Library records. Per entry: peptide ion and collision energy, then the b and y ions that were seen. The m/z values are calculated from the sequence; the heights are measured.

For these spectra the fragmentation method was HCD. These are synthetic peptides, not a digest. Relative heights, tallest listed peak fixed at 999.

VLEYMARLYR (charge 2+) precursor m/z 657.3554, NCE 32
175.119 999 y1
213.160 679 b2
338.182 100 y2
342.202 230 b3
451.266 110 y3
486.758 829 y7^2
505.266 70 b4
551.279 220 y8^2
607.821 350 y9^2
863.444 100 b7
976.528 130 b8
1101.551 140 y8
1139.592 480 b9

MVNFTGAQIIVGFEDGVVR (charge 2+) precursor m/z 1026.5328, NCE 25
175.119 120 y1
345.159 130 b3
492.228 60 b4
545.304 70 y5
674.347 130 y6
721.334 90 b7
821.415 130 y7
849.392 270 b8
878.437 999 y8
962.476 300 b9
977.505 569 y9
1075.560 220 b10
1090.589 699 y10
1174.629 240 b11
1203.673 440 y11
1331.732 410 y12
1402.769 100 y13
1459.790 529 y14
1560.838 290 y15

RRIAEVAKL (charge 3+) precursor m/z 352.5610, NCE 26
132.102 250 y1
260.197 40 y2
313.690 310 b5^2
331.234 20 y3
363.224 320 b6^2
398.743 729 b7^2
430.302 10 y4
462.791 999 b8^2
626.373 20 b5
725.442 30 b6
796.479 30 b7

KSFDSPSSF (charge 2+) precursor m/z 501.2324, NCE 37
166.086 999 y1
216.134 50 b2
253.118 370 y2
340.150 10 y3
363.203 70 b3
478.230 140 b4
565.262 300 b5
662.314 30 b6
749.346 90 b7
836.378 40 b8

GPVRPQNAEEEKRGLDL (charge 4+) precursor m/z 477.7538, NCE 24
132.102 20 y1
155.081 90 b2
205.629 30 b4^2
254.150 20 b3
318.185 30 b6^2
351.219 20 y6^2
375.206 20 b7^2
410.251 20 b4
410.725 20 b8^2
415.740 30 y7^2
475.246 10 b9^2
480.261 20 y8^2
500.255 30 y13^3
544.783 30 y9^2
552.288 210 y14^3
580.301 70 y10^2
585.311 999 y15^3
592.971 40 b16^3
617.662 60 y16^3
637.323 50 y11^2
749.878 30 y13^2

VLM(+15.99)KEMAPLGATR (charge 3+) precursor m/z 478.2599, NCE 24
175.119 53 y1
213.160 107 b2
307.685 999 y6^2
343.203 40 y7^2
347.204 53 y3
360.195 40 b3
374.690 27 b6^2
404.225 906 y4
410.209 67 b7^2
458.735 120 b8^2
473.245 27 y9^2
515.277 13 b9^2
517.309 360 y5
537.292 27 y10^2
579.307 13 b11^2
610.810 480 y11^2
614.362 719 y6
617.333 40 b5
667.352 173 y12^2
685.399 53 y7
748.373 93 b6
816.440 40 y8
819.410 373 b7
945.482 27 y9

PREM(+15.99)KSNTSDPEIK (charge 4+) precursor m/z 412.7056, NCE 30
127.584 10 b2^2
147.113 210 y1
243.650 529 y4^2
254.161 80 b2
260.197 490 y2
265.623 20 b4^2
301.163 10 y5^2
320.824 50 b8^3
329.671 20 b5^2
349.834 20 b9^3
373.187 40 b6^2
383.204 50 b3
388.177 50 b10^3
389.239 110 y3
430.208 110 b7^2
452.225 10 y8^2
480.732 100 b8^2
486.292 999 y4
524.248 70 b9^2
530.239 70 b4
581.761 220 b10^2
601.319 140 y5
658.334 30 b5
688.351 50 y6
745.366 20 b6

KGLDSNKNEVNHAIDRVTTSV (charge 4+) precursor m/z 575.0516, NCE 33
118.086 999 y1
186.124 79 b2
205.118 984 y2
299.208 159 b3
306.166 63 y3
372.206 32 b7^2
407.214 32 y4
414.235 381 b4
429.227 79 b8^2
446.225 412 b12^3
469.904 143 b13^3
493.749 111 b9^2
501.267 127 b5
543.283 95 b10^2
545.941 16 b15^3
549.799 206 y10^2
561.632 48 y15^3
597.975 111 b16^3
599.646 16 y16^3
600.304 254 b11^2
606.820 111 y11^2
615.310 159 b6
628.657 79 y17^3
630.998 32 b17^3
656.354 127 y12^2
662.383 127 y6
664.680 174 b18^3
667.000 63 y18^3
668.834 317 b12^2
698.363 206 b19^3
704.352 127 b13^2
704.694 48 y19^3
720.876 127 y13^2
723.701 238 y20^3
727.373 190 b20^3
743.405 127 b7
760.894 48 b14^2
777.410 317 y7
777.897 286 y14^2
818.408 32 b15^2
841.945 32 y15^2
890.494 682 y8
942.482 16 y17^2
961.531 365 y9
986.490 16 b9
999.996 32 y18^2
1098.590 48 y10
1212.633 16 y11

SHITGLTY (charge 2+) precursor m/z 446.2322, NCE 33
182.081 999 y1
225.098 619 b2
283.129 250 y2
338.182 380 b3
439.230 70 b4
496.251 330 b5
609.336 310 b6
710.383 70 b7

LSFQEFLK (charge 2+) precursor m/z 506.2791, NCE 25
147.113 130 y1
201.123 460 b2
260.197 50 y2
406.221 380 y6^2
407.265 70 y3
449.737 60 y7^2
476.250 20 b4
536.308 160 y4
605.293 20 b5
664.366 270 y5
752.361 30 b6
811.435 999 y6
865.445 20 b7
898.467 949 y7